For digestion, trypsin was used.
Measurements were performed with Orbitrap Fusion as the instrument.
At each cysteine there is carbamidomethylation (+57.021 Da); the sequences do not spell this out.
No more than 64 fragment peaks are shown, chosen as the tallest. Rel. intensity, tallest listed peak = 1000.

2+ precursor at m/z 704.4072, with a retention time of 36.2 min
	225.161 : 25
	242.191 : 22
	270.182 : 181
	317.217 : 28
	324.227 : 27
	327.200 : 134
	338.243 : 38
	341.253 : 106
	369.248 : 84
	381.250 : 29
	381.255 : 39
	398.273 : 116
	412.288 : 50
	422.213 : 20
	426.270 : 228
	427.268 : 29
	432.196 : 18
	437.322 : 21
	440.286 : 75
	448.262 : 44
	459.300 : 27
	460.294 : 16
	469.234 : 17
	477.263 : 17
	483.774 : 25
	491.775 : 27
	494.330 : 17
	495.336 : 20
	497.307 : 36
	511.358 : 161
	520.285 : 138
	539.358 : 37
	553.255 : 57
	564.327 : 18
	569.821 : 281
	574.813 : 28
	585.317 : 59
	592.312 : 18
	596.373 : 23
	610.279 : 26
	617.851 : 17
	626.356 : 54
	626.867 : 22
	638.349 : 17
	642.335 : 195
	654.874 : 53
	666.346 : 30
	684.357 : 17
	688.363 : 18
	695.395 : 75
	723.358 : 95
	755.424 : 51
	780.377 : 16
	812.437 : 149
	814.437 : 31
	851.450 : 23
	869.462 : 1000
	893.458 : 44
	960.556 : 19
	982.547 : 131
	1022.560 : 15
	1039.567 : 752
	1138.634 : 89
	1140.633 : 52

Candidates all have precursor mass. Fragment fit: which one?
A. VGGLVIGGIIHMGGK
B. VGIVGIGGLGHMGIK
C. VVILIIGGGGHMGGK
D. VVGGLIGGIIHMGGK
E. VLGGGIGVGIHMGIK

VGIVGIGGLGHMGIK, choice B. Totals of matched b and y ions: 12 for A, 22 for B, 1 for C, 10 for D and 12 for E.

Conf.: near certain
Identified fragments: y3 317.217, y4 448.262, y5 585.317, y6 642.335, y7 755.424, y8 812.437, y9 869.462, y10 982.547, y10^2+ 491.775, y11 1039.567, y11^2+ 520.285, y12 1138.634, y12^2+ 569.821, y13^2+ 626.356, y14^2+ 654.874, b3 270.182, b4 369.248, b5 426.270, b6 539.358, b7 596.373, b11 960.556, b13^2+ 574.813, y13-NH3^2+ 617.851, a4 341.253, a5 398.273, a6 511.358, prec-H2O^2+ 695.395, int GIVG 327.200